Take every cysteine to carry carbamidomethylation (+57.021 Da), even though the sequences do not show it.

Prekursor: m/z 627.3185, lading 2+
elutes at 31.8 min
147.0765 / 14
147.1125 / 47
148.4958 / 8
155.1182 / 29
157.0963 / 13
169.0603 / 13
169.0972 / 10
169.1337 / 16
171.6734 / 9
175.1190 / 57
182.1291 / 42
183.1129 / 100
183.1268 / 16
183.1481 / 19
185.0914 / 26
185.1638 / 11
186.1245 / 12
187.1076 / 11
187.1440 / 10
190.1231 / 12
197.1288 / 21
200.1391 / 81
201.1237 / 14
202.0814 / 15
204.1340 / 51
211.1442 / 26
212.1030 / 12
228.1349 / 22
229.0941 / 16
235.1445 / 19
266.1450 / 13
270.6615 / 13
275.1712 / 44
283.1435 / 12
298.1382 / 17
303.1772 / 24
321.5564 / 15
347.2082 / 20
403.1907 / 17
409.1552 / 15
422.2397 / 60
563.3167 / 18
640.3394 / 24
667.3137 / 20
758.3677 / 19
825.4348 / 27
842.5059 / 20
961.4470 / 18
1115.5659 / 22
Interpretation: QVSNGGAAFFAGK (confidence 99%)
Elemental formula: C56H84N16O17
Error: +1.9 ppm
Explained intensity: 36%
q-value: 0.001
Protein match: Fructose-bisphosphate aldolase (MMYC01_201349, G0Z837)
Species: Madurella mycetomatis
Neutral mass: 1252.622 Da
Cleavage: one end was not made by the enzyme
Residues whose order the peaks leave open: Q1-V2, S3-A7, A8-F9
Fragment annotation: y1+ 147.1125, y2-H2O+ 186.1245, y2-NH3+ 187.1076, a2+ 200.1391, y2+ 204.1340, b2+ 228.1349, internal-NGG 229.0941, y3+ 275.1712, b3-NH3+ 298.1382, y4+ 422.2397, y6+ 640.3394, b8-H2O+ 667.3137, b10-H2O+ 961.4470

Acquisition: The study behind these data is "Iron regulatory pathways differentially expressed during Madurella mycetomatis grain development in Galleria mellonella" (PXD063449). The origin of the sample is Madurella mycetomatis. Experimental condition: strain: MM55; material: mycelia; treatment: iron limitation; time: 7 days; medium: iron-deplete yeast nitrogen base with glucose and glutamine, pH 6.5; extract: SDS lysate, FASP tryptic digest. Proteolysis: trypsin. Spectra were acquired by HCD fragmentation; the instrument was Q Exactive.